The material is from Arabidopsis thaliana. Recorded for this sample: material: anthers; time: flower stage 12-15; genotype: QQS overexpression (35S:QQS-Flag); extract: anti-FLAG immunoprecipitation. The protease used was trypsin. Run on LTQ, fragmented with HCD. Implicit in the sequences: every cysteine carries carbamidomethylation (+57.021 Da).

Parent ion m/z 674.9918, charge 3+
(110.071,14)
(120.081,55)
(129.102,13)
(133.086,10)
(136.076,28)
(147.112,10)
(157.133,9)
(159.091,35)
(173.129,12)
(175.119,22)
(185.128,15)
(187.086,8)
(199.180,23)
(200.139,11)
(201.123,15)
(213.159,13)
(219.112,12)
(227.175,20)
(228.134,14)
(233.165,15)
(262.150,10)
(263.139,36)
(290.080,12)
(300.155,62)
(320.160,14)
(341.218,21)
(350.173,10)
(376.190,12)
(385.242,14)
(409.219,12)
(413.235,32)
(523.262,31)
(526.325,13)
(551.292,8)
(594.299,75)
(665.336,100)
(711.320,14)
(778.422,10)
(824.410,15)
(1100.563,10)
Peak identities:
ion	m/z
y1 +R	175.119
y2 +S	262.150
y3 +F	409.219
y4 +N	523.262
y5 +A	594.299
y6 +A	665.336
y7 +L	778.422
b3 +ADL	300.155
b4 +L	413.235
b5 +L	526.325
a4	385.242
int. LA-28	157.133
int. LA	185.128
int. LL-28	199.180
int. NL-28	200.139
int. LL	227.175
int. NL	228.134
int. CE	290.080
immonium F	120.081
Assignment: ADLLLCESGGDNLAANFSR (0.99)
Error: +2.9 ppm; Bonds covered: 10 of 18; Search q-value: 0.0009; Residues whose order the peaks leave open: A1-L3, C6-N12